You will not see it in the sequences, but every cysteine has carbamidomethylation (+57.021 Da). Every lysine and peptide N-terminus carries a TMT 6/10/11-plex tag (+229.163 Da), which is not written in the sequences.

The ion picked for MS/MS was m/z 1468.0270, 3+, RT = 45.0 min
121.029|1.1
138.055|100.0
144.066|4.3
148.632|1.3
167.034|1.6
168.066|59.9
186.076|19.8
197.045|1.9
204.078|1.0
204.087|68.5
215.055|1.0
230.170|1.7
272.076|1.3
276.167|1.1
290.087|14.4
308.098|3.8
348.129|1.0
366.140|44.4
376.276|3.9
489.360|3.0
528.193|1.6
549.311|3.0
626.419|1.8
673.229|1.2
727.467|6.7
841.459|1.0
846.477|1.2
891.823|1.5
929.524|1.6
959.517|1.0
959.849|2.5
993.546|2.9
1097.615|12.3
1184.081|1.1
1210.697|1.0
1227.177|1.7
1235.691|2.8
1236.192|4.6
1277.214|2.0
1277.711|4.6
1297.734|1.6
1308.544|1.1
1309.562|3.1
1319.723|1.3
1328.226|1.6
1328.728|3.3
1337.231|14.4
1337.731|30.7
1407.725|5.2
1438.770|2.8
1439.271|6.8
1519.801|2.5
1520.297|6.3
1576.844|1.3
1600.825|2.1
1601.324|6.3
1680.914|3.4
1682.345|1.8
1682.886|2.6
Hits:
  VN[Glycan:HexNAc4Hex5NeuGc1]LSFPSAQSLPASDTHLK at M+2 | 90%
Molecular formula: C178[13C]8H301N31[15N]2O87
Backbone bonds with an ion: 9 of 18
Protein match: Pregnancy zone protein (Pzp, Q61838)
Species: Mus musculus
Observed mass: 4401.059 Da (M+2 peak)
Stretches of unproven order: V1-F5, P6-Q9, P12-A13, S14-D15
Fragment ions: 376.276 -> y1+; 489.360 -> y2+; 626.419 -> y3+; 727.467 -> y4+; 929.524 -> y6+; 1097.615 -> y8+; 549.311 -> y8++; 1210.697 -> y9+; 1297.734 -> y10+; 1680.914 -> y14+; 138.055 -> HexNAc fragment oxonium; 144.066 -> HexNAc fragment oxonium; 168.066 -> HexNAc-2H2O oxonium; 186.076 -> HexNAc-H2O oxonium; 204.087 -> HexNAc oxonium; 290.087 -> NeuGc-H2O oxonium; 308.098 -> NeuGc oxonium; 366.140 -> HexHexNAc oxonium; 528.193 -> Hex2HexNAc oxonium; 891.823 -> Y1+++; 959.517 -> Y2+++; 1235.691 -> Y0++; 1337.231 -> Y1++; 1438.770 -> Y2++; 1519.801 -> Y3++; 1600.825 -> Y4++; 230.170 -> whole tag; 959.849 -> Y2+++ iso1; 1236.192 -> Y0++ iso1; 1337.731 -> Y1++ iso1; 1439.271 -> Y2++ iso1; 1520.297 -> Y3++ iso1; 1601.324 -> Y4++ iso1

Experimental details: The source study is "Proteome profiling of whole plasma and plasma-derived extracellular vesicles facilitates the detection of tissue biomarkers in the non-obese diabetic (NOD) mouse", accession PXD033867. Species sampled: Mus musculus. Experimental condition: strain: NOD; fraction: HiRIEF fraction 01. The protease used was trypsin. The measurements used Q Exactive HF as the mass spectrometer and HCD for fragmentation.